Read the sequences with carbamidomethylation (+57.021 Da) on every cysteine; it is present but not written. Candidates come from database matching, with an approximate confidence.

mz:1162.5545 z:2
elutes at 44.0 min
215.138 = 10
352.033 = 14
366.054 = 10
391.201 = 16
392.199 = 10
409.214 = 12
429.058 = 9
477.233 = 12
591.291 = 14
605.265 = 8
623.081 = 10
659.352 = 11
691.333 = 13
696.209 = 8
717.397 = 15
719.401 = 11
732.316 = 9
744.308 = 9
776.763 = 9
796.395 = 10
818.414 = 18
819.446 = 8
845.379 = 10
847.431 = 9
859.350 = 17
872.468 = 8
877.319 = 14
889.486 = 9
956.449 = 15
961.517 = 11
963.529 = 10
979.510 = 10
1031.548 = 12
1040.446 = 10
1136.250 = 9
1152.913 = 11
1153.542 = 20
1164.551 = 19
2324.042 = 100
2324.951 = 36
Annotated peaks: {"391.201": "y3", "717.397": "y7", "889.486": "y9", "1031.548": "y11", "477.233": "b4", "691.333": "b6", "872.468": "y9-NH3", "1153.542": "p-NH3++"}
Candidates, best first:
1. TFVEVDEN(deam)GTQAAAATGAVVSER picked at isotope +1 (confidence 0.65)
2. TFVEVDEN(deam)GTQ(deam)AAAATGAVVSER (confidence 0.10)
3. other (confidence 0.25)

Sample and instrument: Digest: trypsin. Instrument: Q Exactive.